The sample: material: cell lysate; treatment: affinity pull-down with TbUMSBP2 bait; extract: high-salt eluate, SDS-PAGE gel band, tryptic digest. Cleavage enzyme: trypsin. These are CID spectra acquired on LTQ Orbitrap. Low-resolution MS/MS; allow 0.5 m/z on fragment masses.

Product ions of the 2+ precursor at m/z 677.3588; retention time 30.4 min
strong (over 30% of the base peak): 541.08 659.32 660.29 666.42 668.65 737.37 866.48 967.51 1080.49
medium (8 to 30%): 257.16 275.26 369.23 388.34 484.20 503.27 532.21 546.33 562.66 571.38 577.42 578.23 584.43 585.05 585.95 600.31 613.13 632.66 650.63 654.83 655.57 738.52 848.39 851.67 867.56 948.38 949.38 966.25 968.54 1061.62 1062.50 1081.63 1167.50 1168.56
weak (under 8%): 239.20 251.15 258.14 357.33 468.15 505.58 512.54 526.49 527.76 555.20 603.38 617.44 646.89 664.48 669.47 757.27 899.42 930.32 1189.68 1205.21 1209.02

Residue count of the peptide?
It contains 11 residues.

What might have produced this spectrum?
- WSLTEAYDIKK (near certain, 99%)

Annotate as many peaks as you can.
257.16 y2-H2O | 275.26 y2 | 369.23 b3-H2O | 388.34 y3 | 484.20 y8²⁺ | 503.27 y4 | 541.08 y9²⁺ | 584.43 y10²⁺ | 617.44 b5 | 666.42 y5 | 668.65 prec-H2O²⁺ | 737.37 y6 | 738.52 y6 isotope | 866.48 y7 | 867.56 y7 isotope | 948.38 b8-H2O | 967.51 y8 | 968.54 y8 isotope | 1062.50 y9-H2O or b9-NH3 | 1080.49 y9 | 1081.63 y9 isotope | 1167.50 y10 | 1168.56 y10 isotope | 1189.68 b10-H2O

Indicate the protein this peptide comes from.
69 kDa paraflagellar rod protein (PFRA, P22225), residues 88 to 98; number of other genes with the same peptide: 1.